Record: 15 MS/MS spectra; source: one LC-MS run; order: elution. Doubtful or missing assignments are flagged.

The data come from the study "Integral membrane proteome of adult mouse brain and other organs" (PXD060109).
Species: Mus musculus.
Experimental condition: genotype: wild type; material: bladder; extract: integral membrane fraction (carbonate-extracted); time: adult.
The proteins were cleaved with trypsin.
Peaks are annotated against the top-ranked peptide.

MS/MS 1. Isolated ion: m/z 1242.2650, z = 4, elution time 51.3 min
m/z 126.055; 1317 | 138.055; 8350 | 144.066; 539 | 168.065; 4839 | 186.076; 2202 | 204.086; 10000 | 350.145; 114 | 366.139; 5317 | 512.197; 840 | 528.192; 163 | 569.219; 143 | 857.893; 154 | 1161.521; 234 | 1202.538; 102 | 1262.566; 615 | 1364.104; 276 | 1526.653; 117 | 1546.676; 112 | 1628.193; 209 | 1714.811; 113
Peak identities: none made
Top hit: no confident match

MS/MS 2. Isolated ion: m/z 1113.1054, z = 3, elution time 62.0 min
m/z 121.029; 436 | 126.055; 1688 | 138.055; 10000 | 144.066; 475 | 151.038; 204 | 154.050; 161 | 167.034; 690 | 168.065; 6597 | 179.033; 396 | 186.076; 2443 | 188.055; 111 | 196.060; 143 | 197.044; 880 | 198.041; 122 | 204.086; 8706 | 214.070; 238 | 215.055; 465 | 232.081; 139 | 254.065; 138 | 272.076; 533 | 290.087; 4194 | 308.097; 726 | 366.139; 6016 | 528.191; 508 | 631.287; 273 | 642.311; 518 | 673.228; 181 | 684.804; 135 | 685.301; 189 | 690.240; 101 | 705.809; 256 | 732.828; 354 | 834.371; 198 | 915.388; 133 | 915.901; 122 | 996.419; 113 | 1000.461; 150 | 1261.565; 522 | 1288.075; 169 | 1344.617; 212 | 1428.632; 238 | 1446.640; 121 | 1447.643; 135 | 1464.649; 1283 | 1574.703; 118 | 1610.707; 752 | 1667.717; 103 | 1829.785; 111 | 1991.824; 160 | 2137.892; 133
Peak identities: 138.055 HexNAc fragment, 144.066 HexNAc fragment, 168.065 HexNAc-2H2O, 186.076 HexNAc-H2O, 204.086 HexNAc, 290.087 NeuGc-H2O, 308.097 NeuGc, 366.139 HexHexNAc, 528.191 Hex2HexNAc, 631.287 Y0^2+, 642.311 y5, 732.828 Y1^2+, 834.371 Y2^2+, 915.388 Y3^2+, 996.419 Y4^2+, 1000.461 y9, 1261.565 Y0, 1464.649 Y1, 1610.707 Y1+Fuc, 1667.717 Y2, 1829.785 Y3, 1991.824 Y4
Top hit: N[+2075.7299]FTAADWGHSR, 0.90
Mods: an N-glycan of composition HexNAc4Hex5Fuc1NeuGc1 on N1; Bonds covered: 2 of 10; Taxon: Mus musculus

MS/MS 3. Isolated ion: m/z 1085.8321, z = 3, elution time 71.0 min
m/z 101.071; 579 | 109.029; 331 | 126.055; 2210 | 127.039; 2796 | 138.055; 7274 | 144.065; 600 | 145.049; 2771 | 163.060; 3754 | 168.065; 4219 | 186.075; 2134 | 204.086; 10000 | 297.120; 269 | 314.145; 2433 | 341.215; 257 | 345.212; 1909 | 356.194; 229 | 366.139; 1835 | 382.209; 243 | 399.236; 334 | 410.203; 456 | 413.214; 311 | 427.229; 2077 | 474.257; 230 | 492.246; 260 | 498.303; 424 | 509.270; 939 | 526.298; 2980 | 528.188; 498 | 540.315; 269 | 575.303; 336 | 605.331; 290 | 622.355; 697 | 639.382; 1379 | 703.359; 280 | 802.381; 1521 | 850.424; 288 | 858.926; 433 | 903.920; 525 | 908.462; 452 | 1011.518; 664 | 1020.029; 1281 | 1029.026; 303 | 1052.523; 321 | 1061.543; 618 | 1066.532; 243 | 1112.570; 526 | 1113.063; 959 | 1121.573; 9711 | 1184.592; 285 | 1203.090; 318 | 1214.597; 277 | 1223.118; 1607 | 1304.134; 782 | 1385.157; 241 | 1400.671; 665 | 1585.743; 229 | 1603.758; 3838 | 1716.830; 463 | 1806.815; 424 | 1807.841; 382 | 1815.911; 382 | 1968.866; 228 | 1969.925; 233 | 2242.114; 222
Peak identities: 101.071 Imm-Q, 138.055 HexNAc fragment, 144.065 HexNAc fragment, 168.065 HexNAc-2H2O, 186.075 HexNAc-H2O, 204.086 HexNAc, 297.120 b3-NH3, 314.145 b3, 341.215 internal QIV, 345.212 y3, 356.194 internal NQI, 366.139 HexHexNAc, 399.236 a4, 410.203 b4-NH3, 427.229 b4, 474.257 y4, 498.303 a5, 509.270 b5-NH3, 526.298 b5, 528.188 Hex2HexNAc, 575.303 y5, 622.355 b6-NH3, 639.382 b6, 703.359 y6, 850.424 y7, 1020.029 Y0^2+, 1052.523 y9, 1121.573 Y1^2+, 1223.118 Y2^2+, 1304.134 Y3^2+, 1385.157 Y4^2+, 1400.671 y12, 2242.114 Y1
Top hit: ANQIVIPHN[+1216.4229]TTFQTEPTK, 0.90
Mods: an N-glycan of composition HexNAc2Hex5 on N9; Bonds covered: 10 of 17; Taxon: Mus musculus

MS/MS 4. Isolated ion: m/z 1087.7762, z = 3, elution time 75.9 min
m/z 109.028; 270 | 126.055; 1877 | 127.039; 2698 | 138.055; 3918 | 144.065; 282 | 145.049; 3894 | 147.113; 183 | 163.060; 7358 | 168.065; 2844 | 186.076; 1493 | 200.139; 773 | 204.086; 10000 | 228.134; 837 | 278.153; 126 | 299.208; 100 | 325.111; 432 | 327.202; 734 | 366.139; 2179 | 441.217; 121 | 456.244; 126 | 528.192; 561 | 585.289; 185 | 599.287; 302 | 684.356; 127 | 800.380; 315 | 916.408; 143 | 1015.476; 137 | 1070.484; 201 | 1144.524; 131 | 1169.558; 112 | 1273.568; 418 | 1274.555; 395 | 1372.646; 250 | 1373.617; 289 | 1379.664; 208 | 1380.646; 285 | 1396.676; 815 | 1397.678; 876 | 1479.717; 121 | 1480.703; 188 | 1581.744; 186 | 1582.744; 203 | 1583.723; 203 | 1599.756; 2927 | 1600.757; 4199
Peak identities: 138.055 HexNAc fragment, 144.065 HexNAc fragment, 147.113 y1, 168.065 HexNAc-2H2O, 186.076 HexNAc-H2O, 200.139 a2, 204.086 HexNAc, 228.134 b2, 278.153 y2, 299.208 a3, 327.202 b3, 366.139 HexHexNAc, 441.217 y3, 456.244 b4, 528.192 Hex2HexNAc, 585.289 b5, 599.287 y5, 684.356 b6, 800.380 Y1^2+, 1070.484 y9, 1169.558 y10, 1396.676 Y0, 1397.678 Y0 M+1, 1599.756 Y1, 1600.757 Y1 M+1
Top hit: NLVEEVN[+1864.6342]GTYMK, 0.90
Mods: an N-glycan of composition HexNAc2Hex9 on N7; Bonds covered: 9 of 11; Taxon: Mus musculus

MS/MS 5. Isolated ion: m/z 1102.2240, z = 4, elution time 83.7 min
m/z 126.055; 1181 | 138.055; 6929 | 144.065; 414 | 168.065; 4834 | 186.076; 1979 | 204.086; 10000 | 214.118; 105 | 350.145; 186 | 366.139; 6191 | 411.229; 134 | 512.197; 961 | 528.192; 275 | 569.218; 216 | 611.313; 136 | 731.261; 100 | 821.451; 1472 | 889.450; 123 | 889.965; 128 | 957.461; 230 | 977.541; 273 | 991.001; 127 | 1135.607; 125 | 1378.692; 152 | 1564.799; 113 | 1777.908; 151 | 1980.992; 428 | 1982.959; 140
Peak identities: 138.055 HexNAc fragment, 144.065 HexNAc fragment, 168.065 HexNAc-2H2O, 186.076 HexNAc-H2O, 204.086 HexNAc, 214.118 b2, 366.139 HexHexNAc, 411.229 y7^2+, 512.197 HexHexNAcFuc, 528.192 Hex2HexNAc, 611.313 y5, 821.451 y7, 889.450 Y0^2+, 957.461 b10, 977.541 y9, 991.001 Y1^2+, 1135.607 y11, 1378.692 y13, 1564.799 y15, 1777.908 Y0, 1980.992 Y1
Top hit: NVSVQDSAGVPLSTTFR with an N-glycan of about 2628 Da, composition not settled, 0.90

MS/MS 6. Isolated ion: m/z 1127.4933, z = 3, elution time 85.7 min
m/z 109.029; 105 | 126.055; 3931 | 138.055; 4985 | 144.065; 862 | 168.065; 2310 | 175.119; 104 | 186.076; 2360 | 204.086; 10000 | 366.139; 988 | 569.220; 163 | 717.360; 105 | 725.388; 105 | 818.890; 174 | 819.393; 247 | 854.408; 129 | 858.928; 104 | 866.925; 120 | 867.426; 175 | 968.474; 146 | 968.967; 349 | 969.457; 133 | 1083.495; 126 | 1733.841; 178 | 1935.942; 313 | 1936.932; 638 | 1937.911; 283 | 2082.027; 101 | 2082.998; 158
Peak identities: 138.055 HexNAc fragment, 144.065 HexNAc fragment, 168.065 HexNAc-2H2O, 175.119 y1, 186.076 HexNAc-H2O, 204.086 HexNAc, 366.139 HexHexNAc, 717.360 y12^2+, 725.388 b7, 866.925 Y0^2+, 867.426 Y0^2+ M+1, 968.474 Y1^2+, 1935.942 Y1, 1936.932 Y1 M+1, 2082.027 Y1+Fuc
Top hit: LDAPTNLQFVNETDR carrying about 1648 Da of N-glycan of unsettled composition, 0.90

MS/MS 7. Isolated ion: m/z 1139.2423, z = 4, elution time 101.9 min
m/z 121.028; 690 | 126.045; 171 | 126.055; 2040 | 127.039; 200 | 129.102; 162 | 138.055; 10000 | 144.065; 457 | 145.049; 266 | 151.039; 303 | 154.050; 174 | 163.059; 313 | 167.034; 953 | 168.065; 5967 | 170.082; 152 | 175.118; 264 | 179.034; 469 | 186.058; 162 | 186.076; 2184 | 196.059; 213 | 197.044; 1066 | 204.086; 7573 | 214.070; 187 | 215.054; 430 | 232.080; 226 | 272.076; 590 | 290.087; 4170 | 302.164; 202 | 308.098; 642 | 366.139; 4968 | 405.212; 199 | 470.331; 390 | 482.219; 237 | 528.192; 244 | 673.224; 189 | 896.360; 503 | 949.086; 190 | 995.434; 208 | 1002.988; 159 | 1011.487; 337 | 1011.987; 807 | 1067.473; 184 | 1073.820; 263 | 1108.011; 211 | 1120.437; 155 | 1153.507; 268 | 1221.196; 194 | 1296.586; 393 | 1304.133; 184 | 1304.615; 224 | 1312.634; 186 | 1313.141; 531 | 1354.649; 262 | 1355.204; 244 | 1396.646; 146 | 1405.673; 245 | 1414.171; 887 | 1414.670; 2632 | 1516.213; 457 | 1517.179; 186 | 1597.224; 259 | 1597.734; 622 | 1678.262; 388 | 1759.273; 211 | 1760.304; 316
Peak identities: 138.055 HexNAc fragment, 144.065 HexNAc fragment, 168.065 HexNAc-2H2O, 175.118 y1, 186.076 HexNAc-H2O, 204.086 HexNAc, 290.087 NeuGc-H2O, 308.098 NeuGc, 366.139 HexHexNAc, 405.212 b3, 482.219 y3, 528.192 Hex2HexNAc, 896.360 y7, 995.434 y8, 1153.507 y10, 1312.634 Y0^2+, 1313.141 Y0^2+ M+1, 1414.171 Y1^2+, 1414.670 Y1^2+ M+1
Top hit: YIQVVYLHNNN[+1929.6719]ISAVGQNDFC[+57.0215]R, 0.90
Mods: an N-glycan of composition HexNAc4Hex5NeuGc1 on N11 and carbamidomethylation on C21; Bonds covered: 6 of 21; Taxon: Mus musculus

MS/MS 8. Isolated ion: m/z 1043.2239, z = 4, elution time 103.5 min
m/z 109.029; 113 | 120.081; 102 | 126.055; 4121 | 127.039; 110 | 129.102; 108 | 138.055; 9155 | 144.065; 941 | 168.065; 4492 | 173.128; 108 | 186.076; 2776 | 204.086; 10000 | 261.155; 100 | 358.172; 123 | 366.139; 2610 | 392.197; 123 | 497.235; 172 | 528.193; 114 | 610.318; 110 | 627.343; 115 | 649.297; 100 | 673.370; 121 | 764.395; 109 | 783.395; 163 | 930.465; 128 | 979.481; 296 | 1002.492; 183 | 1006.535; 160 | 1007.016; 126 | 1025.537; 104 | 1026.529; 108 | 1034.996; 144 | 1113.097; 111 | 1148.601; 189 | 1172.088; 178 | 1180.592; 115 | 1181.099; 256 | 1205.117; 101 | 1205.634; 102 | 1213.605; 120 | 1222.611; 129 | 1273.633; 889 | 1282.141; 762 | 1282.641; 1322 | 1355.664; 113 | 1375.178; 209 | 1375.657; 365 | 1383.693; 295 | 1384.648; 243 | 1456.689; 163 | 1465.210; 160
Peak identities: 120.081 Imm-F, 129.102 y1-H2O, 138.055 HexNAc fragment, 144.065 HexNAc fragment, 168.065 HexNAc-2H2O, 186.076 HexNAc-H2O, 204.086 HexNAc, 261.155 y2, 358.172 b3, 366.139 HexHexNAc, 497.235 b5-NH3, 528.193 Hex2HexNAc, 610.318 b6-NH3, 627.343 b6, 764.395 y6, 1002.492 y8, 1180.592 Y0^2+, 1181.099 Y0^2+ M+1, 1282.141 Y1^2+, 1282.641 Y1^2+ M+1, 1383.693 Y2^2+, 1456.689 Y2+Fuc^2+
Top hit: QTQVGIVQYGANVTHEFNLNK, glycosylated (about 1810 Da of glycan, composition uncertain), 0.90

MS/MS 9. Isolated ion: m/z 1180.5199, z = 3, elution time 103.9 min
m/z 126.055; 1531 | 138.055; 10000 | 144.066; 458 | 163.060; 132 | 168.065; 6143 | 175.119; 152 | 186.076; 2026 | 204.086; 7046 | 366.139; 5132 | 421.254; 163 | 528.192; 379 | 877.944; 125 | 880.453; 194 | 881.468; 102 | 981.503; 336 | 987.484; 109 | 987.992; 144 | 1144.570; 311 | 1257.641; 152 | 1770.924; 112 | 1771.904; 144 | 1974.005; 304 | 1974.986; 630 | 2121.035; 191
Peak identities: 138.055 HexNAc fragment, 144.066 HexNAc fragment, 168.065 HexNAc-2H2O, 175.119 y1, 186.076 HexNAc-H2O, 204.086 HexNAc, 366.139 HexHexNAc, 421.254 y3, 528.192 Hex2HexNAc, 880.453 y8, 981.503 y9, 987.484 Y1^2+, 987.992 Y1^2+ M+1, 1144.570 y10, 1257.641 y11, 1770.924 Y0, 1974.005 Y1
Top hit: ALNGSALYTGSSLDFVR carrying about 1769 Da of N-glycan of unsettled composition, 0.90

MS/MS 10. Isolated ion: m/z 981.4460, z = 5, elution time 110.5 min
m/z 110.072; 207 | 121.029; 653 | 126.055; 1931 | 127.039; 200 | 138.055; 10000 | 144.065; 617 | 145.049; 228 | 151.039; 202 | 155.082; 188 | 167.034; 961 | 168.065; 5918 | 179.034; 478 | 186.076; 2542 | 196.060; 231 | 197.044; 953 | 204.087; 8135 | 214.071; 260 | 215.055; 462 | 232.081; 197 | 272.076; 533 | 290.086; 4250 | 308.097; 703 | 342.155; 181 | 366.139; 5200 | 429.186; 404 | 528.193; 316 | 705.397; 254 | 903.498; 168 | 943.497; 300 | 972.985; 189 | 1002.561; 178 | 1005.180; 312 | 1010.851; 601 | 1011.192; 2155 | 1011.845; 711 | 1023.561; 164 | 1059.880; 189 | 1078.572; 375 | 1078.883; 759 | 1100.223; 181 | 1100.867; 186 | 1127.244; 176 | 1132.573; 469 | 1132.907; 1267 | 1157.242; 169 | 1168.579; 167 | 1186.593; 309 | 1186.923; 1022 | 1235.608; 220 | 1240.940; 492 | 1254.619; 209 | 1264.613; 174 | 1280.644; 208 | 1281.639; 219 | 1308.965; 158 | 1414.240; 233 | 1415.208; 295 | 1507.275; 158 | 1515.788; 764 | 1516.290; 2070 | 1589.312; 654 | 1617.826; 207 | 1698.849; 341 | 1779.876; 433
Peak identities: none made
Top hit: unidentified

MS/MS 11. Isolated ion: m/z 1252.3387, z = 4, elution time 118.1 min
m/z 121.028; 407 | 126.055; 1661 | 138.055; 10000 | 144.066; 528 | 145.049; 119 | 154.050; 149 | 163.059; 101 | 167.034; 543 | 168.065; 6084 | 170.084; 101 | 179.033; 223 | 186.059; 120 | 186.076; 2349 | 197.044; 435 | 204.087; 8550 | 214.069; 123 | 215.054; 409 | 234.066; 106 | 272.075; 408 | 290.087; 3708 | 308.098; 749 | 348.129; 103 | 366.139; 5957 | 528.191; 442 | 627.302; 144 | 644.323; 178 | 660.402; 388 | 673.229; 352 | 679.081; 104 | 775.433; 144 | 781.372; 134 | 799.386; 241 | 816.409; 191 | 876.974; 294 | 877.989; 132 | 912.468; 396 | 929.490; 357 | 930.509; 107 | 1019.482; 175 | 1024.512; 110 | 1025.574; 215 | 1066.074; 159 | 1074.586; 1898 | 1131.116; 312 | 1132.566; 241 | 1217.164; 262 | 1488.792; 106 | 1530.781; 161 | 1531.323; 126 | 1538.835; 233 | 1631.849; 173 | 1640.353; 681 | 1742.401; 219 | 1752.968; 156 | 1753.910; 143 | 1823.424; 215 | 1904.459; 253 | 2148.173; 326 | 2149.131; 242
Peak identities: 138.055 HexNAc fragment, 144.066 HexNAc fragment, 168.065 HexNAc-2H2O, 186.076 HexNAc-H2O, 204.087 HexNAc, 290.087 NeuGc-H2O, 308.098 NeuGc, 366.139 HexHexNAc, 528.191 Hex2HexNAc, 627.302 b6-NH3, 644.323 b6, 660.402 y6, 775.433 y7, 799.386 b8-NH3, 816.409 b8, 876.974 y16^2+, 912.468 b9-NH3, 929.490 b9, 1025.574 y9, 1066.074 y20-NH3^2+, 1074.586 y20^2+, 1131.116 y21^2+, 1217.164 y23^2+, 1538.835 Y0^2+, 1640.353 Y1^2+, 1752.968 y16, 2148.173 y20
Top hit: ISDTN[+1929.6719]ITAIPQGLPTSLTEVHLDGNKITK, 0.90
Mods: an N-glycan of composition HexNAc4Hex5NeuGc1 on N5; Bonds covered: 7 of 28; Taxon: Mus musculus

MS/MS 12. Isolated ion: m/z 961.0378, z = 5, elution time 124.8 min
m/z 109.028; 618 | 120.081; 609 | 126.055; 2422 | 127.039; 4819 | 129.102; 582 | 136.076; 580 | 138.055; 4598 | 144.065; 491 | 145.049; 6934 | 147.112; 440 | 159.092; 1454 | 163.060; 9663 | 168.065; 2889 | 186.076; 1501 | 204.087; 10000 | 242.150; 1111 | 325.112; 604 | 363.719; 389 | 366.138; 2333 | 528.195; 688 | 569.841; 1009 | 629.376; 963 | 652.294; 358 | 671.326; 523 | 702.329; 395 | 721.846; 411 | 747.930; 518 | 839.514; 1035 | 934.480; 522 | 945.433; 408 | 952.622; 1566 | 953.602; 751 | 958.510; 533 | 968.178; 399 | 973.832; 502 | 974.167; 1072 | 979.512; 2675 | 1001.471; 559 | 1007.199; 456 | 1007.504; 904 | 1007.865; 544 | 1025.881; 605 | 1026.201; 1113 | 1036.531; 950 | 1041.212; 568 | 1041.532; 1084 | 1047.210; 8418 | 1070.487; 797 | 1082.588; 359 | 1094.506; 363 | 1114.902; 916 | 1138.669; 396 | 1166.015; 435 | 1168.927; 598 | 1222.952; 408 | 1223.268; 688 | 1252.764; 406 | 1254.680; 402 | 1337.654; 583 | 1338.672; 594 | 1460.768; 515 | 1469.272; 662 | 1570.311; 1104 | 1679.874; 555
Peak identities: 120.081 Imm-F, 129.102 y1-H2O, 136.076 Imm-Y, 138.055 HexNAc fragment, 144.065 HexNAc fragment, 147.112 y1, 159.092 Imm-W, 168.065 HexNAc-2H2O, 186.076 HexNAc-H2O, 204.087 HexNAc, 363.719 b6^2+, 366.138 HexHexNAc, 528.195 Hex2HexNAc, 569.841 b9^2+, 629.376 b5, 671.326 y12^2+, 721.846 y13^2+, 747.930 b12^2+, 839.514 b7, 979.512 Y0^3+, 1047.210 Y1^3+, 1070.487 y9, 1114.902 Y2^3+, 1138.669 b9, 1168.927 Y3^3+, 1222.952 Y4^3+, 1570.311 Y1^2+
Top hit: RPYIVPILWLN[+1864.6342]ETGTIGDEKAEM[+15.9949]FK, 0.90
Mods: an N-glycan of composition HexNAc2Hex9 on N11 and oxidation on M23; Bonds covered: 8 of 24; Taxon: Mus musculus

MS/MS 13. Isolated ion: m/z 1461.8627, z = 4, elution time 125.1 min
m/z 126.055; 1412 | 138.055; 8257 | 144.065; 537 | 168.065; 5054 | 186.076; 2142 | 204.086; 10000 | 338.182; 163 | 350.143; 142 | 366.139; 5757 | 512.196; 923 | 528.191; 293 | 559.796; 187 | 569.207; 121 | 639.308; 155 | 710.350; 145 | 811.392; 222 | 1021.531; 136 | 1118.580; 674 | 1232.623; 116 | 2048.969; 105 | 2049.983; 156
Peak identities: none made
Top hit: no peptide assigned

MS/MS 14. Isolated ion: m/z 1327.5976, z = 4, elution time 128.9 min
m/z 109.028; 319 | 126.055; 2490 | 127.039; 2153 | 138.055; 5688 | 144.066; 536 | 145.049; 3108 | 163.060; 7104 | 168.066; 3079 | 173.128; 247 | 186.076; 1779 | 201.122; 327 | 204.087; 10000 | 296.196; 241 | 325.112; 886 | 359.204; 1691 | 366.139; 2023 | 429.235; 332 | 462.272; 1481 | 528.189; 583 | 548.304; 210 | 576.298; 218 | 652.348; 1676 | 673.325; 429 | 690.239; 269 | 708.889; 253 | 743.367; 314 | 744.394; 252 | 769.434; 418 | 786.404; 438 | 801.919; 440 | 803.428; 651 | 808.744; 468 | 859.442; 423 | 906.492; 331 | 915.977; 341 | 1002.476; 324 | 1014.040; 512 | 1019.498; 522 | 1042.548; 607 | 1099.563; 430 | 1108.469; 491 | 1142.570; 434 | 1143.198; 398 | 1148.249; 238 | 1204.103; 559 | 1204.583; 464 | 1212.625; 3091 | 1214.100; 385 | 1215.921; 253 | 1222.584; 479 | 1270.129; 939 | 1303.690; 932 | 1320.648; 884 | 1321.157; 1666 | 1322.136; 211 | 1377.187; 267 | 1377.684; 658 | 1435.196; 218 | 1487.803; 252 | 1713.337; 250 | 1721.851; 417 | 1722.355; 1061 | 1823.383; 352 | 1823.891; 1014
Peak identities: 138.055 HexNAc fragment, 144.066 HexNAc fragment, 168.066 HexNAc-2H2O, 173.128 a2, 186.076 HexNAc-H2O, 201.122 b2, 204.087 HexNAc, 296.196 b3-H2O, 366.139 HexHexNAc, 429.235 b4, 462.272 y4, 528.189 Hex2HexNAc, 548.304 a5, 576.298 b5, 652.348 y12^2+, 673.325 b6-NH3, 708.889 y13^2+, 769.434 y7, 786.404 b7-NH3, 801.919 y15^2+, 803.428 b7, 808.744 y23^3+, 859.442 y16^2+, 906.492 y8, 915.977 y17^2+, 1002.476 b9-NH3, 1014.040 y19^2+, 1019.498 b9, 1042.548 y20^2+, 1099.563 y21^2+, 1148.249 Y0^3+, 1204.103 y23-NH3^2+, 1212.625 y23^2+, 1215.921 Y1^3+, 1270.129 y24^2+, 1303.690 y12, 1320.648 y25^2+, 1321.157 y25^2+ M+1, 1377.187 y26^2+, 1377.684 y26^2+ M+1, 1487.803 y14, 1721.851 Y0^2+, 1722.355 Y0^2+ M+1, 1823.383 Y1^2+, 1823.891 b17-NH3
Top hit: VTLDFN[+1864.6342]LTDPENGPVLDDALPNSVHGHIPFAK, 0.90
Mods: an N-glycan of composition HexNAc2Hex9 on N6; Bonds covered: 19 of 31; Taxon: Mus musculus

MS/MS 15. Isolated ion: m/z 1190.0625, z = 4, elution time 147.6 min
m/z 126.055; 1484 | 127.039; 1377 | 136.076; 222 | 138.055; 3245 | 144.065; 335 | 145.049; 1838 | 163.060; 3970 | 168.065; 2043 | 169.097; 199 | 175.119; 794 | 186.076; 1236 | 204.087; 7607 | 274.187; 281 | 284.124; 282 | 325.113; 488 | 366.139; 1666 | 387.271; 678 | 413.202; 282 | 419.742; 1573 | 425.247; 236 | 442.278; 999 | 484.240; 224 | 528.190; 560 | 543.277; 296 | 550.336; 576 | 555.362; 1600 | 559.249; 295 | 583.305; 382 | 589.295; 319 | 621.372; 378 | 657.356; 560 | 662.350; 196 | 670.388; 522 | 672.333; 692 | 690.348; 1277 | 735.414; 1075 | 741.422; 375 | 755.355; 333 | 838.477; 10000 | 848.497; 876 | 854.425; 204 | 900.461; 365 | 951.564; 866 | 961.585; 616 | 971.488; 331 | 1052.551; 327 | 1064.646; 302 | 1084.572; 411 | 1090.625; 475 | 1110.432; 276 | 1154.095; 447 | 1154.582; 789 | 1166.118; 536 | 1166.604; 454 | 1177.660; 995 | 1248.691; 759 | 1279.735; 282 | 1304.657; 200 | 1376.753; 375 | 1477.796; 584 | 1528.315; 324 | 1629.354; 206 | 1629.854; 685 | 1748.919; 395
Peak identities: none made
Top hit: unidentified